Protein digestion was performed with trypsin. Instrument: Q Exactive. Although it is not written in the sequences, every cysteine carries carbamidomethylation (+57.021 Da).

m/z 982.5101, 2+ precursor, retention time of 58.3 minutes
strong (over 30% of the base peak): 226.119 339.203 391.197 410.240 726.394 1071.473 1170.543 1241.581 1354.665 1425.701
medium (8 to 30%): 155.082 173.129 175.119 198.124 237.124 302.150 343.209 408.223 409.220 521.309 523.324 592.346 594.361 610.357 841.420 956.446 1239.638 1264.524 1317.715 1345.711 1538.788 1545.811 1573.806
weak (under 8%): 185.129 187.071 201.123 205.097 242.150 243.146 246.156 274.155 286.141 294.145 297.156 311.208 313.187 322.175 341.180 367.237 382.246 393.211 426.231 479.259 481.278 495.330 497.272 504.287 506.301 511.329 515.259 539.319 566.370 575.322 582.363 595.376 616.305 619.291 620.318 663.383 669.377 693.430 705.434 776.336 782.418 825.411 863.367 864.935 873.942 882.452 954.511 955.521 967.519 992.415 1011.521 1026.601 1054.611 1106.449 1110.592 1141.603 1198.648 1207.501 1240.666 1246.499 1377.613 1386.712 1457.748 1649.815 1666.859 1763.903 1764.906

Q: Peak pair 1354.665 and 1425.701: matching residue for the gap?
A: They sit 71.036 apart, and that matches alanine (A) (residue mass 71.037).

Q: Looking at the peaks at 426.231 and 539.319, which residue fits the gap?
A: The two peaks differ by 113.088; this matches leucine or isoleucine (L/I), residue mass 113.084.

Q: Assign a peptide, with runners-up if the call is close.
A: SLPQLAIAVDDDGFLYAR [0.99]

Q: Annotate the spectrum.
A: a2 173.129 | y1 175.119 | int(LA) 185.129 | int(PQ-CO) 198.124 | b2 201.123 | int(GF) 205.097 | int(PQ) 226.119 | int(QL) 242.150 | y2 246.156 | int(AVD) 286.141 | int(QLA) 313.187 | int(LPQ) 339.203 | b4-H2O 408.223 | y3 409.220 | int(PQLA) 410.240 | b4 426.231 | b5-H2O 521.309 | int(PQLAI) 523.324 | b5 539.319 | a6 582.363 | b6-H2O 592.346 | int(PQLAIA) 594.361 | b6 610.357 | y5 669.377 | b7-H2O 705.434 | y6 726.394 | y15-NH3++ 825.411 | y7 841.420 | y16-NH3++ 873.942 | y16++ 882.452 | y8 956.446 | y9 1071.473 | y10 1170.543 | y11 1241.581 | y12 1354.665 | y13 1425.701 | y14 1538.788 | y15-NH3 1649.815 | y16 1763.903 | y16 isotope 1764.906
Further peaks fit a co-eluting peptide: AFAELLHTAGVEFAILGTNESCTGDPAR (3+, m/z 983.15): y3 343.209 | y5 515.259 | y6 616.305 | y7 776.336 | b7 782.418 | y8 863.367 | b9 954.511 | y9 992.415 | b10 1011.521 | y10 1106.449 | b11 1110.592 | y11 1207.501 | b12 1239.638 | y12 1264.524 | y13 1377.613 | b13 1386.712 | b14 1457.748